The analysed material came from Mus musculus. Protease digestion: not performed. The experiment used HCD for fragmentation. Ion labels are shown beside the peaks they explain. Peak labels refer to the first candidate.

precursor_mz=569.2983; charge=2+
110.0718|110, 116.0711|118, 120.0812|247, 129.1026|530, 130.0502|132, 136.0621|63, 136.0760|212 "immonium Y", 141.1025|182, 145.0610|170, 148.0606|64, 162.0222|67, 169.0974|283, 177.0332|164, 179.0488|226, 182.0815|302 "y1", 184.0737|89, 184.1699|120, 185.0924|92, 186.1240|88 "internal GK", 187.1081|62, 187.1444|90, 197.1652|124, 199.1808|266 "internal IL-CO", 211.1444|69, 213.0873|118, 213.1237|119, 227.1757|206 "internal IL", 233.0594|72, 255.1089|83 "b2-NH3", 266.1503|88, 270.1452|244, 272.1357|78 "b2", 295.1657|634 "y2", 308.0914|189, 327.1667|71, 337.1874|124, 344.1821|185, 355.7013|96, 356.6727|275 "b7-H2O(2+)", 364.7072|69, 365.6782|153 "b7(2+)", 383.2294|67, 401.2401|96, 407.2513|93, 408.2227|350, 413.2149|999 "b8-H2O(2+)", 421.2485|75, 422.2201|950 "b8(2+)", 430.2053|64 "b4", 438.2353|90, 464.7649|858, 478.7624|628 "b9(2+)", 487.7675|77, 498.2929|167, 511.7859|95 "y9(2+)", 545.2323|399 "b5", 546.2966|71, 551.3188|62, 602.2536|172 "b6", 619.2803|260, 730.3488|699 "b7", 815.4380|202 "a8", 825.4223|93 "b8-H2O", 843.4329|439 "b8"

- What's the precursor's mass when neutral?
  The m/z less the proton mass (1.00728), all multiplied by 2, is 1136.582 Da.

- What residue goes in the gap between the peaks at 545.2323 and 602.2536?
  The spacing of 57.0213 matches glycine (G), whose residue mass is 57.0215.

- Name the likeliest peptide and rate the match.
  DRTGDGKILY, probability 0.99

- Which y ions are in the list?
  y1, y2 and y9.

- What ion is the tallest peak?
  The ion at m/z 413.2149 is b8-H2O(2+), corresponding to the first 8 residues (DRTGDGKI), charge 2+ after loss of water.

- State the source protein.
  Myosin light polypeptide 6 (Myl6, Q60605), residues 20 to 29.

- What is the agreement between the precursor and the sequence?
  With a calculated m/z of 569.2986, the error comes to -0.5 ppm.